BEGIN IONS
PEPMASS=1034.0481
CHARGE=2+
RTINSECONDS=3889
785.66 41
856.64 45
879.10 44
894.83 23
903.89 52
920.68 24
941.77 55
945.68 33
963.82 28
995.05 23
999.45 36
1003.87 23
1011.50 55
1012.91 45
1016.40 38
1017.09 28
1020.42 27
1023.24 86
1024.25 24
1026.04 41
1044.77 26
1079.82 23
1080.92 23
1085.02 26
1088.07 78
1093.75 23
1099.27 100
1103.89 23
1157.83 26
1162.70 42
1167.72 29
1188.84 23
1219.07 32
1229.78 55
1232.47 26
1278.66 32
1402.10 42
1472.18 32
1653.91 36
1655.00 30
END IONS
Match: SPQTPSQLAGMLAGPAAAASIK
Confidence in the match: about even, 55%
Alternatives: none close
Assigned peaks:
mz,ion
856.64,y10
785.66,y9
1653.91,y18
1655.00,y18 M+1
1157.83,y13

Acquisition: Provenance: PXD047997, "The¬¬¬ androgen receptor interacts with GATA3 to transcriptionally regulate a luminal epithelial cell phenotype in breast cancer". The analysed material came from Homo sapiens. Experimental condition: material: breast cancer cell line chromatin; extract: chromatin immunoprecipitation (RIME). Peptides were produced with trypsin as the protease. Instrument: LTQ Orbitrap Velos (fragmentation by CID). MS2 resolution: low (0.5 m/z tolerance).